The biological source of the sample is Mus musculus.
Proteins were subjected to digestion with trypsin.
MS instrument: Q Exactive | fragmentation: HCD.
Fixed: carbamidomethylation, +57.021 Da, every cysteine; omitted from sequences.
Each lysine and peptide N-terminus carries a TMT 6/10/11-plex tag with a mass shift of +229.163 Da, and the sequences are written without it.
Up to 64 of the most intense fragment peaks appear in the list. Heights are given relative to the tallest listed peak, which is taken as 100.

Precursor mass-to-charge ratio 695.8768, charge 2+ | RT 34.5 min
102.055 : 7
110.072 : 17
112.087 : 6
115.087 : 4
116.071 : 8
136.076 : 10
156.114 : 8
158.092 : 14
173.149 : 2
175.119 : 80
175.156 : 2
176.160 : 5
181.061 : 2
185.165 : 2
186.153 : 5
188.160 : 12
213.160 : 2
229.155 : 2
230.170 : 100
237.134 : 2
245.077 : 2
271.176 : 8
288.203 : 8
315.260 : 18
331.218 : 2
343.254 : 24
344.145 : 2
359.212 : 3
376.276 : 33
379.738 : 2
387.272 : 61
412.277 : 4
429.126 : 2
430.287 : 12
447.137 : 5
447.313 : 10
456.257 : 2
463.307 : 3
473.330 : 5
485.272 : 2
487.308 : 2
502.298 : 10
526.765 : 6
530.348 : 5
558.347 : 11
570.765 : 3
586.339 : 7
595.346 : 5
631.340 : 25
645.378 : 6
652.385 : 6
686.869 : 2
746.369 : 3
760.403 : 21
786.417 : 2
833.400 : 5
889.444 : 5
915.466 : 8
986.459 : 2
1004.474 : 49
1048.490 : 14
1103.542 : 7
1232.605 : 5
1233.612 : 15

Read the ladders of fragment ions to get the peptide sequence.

The precursor's neutral mass is 1389.739 Da, given m/z 695.8768 and charge 2+.

Reading from the C-terminal end, the y series starts at water plus a proton (19.018):
y1 175.119: +156.101 = R
y2 288.203: +113.084 = L/I
y3 387.272: +99.069 = V
y4 502.298: +115.026 = D
y5 631.340: +129.042 = E
y6 746.369: +115.029 = D
y7 833.400: +87.031 = S
y9 1048.490: +215.090 = possibly N + T, or Q + S
End of the y ladder to MH+: 342.26 = L/I with the terminal +229.16

From a start of one proton (1.007), the b ions read from the N-terminal end:
b1 343.254: +342.247 = L/I with the terminal +229.16
b2 430.287: +87.033 = S
b3 558.347: +128.060 = Q
b4 645.378: +87.031 = S
b5 760.403: +115.025 = D
b6 889.444: +129.041 = E
b7 1004.474: +115.030 = D
b8 1103.542: +99.068 = V
(MH+ - H2O) less the final b ion: 269.19 = possibly L/I + R

It matches LSQSDEDVIR, which is 1389.730 Da by calculation. Caveat: nothing in these steps tells L from I.

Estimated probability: 90%
What each peak is: cleaved tag at 230.170; y1 at 175.119; y3 at 387.272; b7 at 1004.474; y5 at 631.340; b1 at 343.254; b5 at 760.403; a1 at 315.260; y1-17 at 158.092; y9 at 1048.490; b2 at 430.287; b3 at 558.347; y4 at 502.298; y2 at 288.203; y2-17 at 271.176; b8 at 1103.542; immonium E at 102.055; immonium R-17 at 112.087; b4 at 645.378; b6 at 889.444; a3 at 530.348; y7 at 833.400; int SDED at 447.137; b2-18 at 412.277; y6 at 746.369; int VI-28 at 185.165; precursor-18^2 at 686.869; y4-17 at 485.272; int DE at 245.077; int EDV at 344.145; b7-18 at 986.459; int VI at 213.160